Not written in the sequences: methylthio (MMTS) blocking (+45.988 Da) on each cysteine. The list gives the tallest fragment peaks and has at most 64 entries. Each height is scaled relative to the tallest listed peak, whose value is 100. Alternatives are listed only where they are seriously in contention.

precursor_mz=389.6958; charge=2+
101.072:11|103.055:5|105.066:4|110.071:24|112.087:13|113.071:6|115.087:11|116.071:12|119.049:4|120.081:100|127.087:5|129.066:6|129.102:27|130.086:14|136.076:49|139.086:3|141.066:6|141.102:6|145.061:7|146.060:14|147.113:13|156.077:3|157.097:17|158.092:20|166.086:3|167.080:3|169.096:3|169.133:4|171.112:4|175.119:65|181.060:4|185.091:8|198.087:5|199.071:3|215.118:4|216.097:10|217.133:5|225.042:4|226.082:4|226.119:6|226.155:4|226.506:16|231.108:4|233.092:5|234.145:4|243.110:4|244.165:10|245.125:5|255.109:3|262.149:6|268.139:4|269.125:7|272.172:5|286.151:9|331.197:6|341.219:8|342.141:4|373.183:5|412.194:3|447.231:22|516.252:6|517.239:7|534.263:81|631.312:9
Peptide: FPSGSQR (confidence 0.85)
Modified residues: none | Formula: C33H51N11O11 | Share of listed intensity explained: 54% | Backbone bonds with an ion: 4 of 6 | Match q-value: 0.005 | Protein match: Splicing regulator SDE2 (SDE2, Q6IQ49) | Protein positions: 262-268
Peak labels: immonium Q (101.072), immonium R-NH3 (112.087), immonium F (120.081), internal SG (145.061), internal PS-CO (157.097), y1-NH3 (158.092), internal PS-H2O (167.080), y1 (175.119), internal PS (185.091), internal SQ-H2O (198.087), internal SQ (216.097), a2 (217.133), b2 (245.125), y2-NH3 (286.151), y3-NH3 (373.183), y4 (447.231), y5-H2O (516.252), y5-NH3 (517.239), y5 (534.263), y6 (631.312)

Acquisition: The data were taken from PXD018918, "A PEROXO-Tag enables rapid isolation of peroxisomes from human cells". Sample origin: Homo sapiens. The study introduces a peroxisome-targeted 3XHA epitope tag (PEROXO-Tag) and an anti-HA immunoprecipitation workflow for rapid isolation of peroxisomes from HEK293T cells, characterised by proteomics. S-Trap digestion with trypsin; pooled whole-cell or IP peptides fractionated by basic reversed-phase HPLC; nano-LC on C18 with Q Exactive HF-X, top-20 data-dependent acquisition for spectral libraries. Enzyme used for proteolysis: trypsin. The mass spectrometer used for acquisition was Q Exactive HF-X.